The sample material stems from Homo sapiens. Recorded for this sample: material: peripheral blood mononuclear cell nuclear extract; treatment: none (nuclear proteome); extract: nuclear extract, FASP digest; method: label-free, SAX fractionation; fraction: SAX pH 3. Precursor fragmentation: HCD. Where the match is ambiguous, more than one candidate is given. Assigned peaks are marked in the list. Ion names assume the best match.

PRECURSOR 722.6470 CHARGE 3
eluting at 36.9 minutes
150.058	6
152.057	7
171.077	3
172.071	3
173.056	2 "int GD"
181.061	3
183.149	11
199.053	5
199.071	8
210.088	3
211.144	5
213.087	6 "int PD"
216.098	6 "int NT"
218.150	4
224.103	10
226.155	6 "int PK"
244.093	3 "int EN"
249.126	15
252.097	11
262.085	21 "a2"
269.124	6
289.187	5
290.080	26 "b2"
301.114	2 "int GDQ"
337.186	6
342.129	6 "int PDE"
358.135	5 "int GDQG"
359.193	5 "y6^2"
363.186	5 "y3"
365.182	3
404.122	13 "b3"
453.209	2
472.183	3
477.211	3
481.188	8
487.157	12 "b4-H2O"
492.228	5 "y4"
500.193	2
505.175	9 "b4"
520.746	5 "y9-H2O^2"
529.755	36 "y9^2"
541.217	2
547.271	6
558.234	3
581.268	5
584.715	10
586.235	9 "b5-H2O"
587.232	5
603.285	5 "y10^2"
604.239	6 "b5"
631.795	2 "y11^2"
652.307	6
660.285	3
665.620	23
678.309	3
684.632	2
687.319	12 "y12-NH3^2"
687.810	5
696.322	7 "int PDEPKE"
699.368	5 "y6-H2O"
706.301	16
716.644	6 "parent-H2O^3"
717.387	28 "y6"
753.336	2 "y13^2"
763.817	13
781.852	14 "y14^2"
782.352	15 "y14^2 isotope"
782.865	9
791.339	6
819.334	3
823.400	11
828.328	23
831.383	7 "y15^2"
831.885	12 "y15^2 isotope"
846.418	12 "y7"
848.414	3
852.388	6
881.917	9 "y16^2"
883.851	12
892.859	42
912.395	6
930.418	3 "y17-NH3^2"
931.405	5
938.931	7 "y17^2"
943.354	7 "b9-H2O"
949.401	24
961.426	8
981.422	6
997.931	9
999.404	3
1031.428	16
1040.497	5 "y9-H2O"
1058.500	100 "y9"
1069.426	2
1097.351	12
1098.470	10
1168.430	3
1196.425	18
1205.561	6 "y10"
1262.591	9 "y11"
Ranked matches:
* C(cam)ENTVGDQGFPDEPKESEK	0.99
Mods: carbamidomethylation on C1
Precursor error: -1.3 ppm
Backbone bonds with an ion: 12 of 18
Protein: Neutrophil cytosol factor 2 (NCF2, P19878)
Position in protein: 426-444
Precursor neutral mass: 2164.919 Da
Stretches of unproven order: C1-E2, D7-Q8, P11-D12, P14-K15, S17-K19
Probable co-eluting peptide: VEKEEAGGGISEEEAAQYDR (3+), giving 453.209 = y3, 581.268 = y4, 652.307 = y5, 852.388 = y7, 981.422 = y8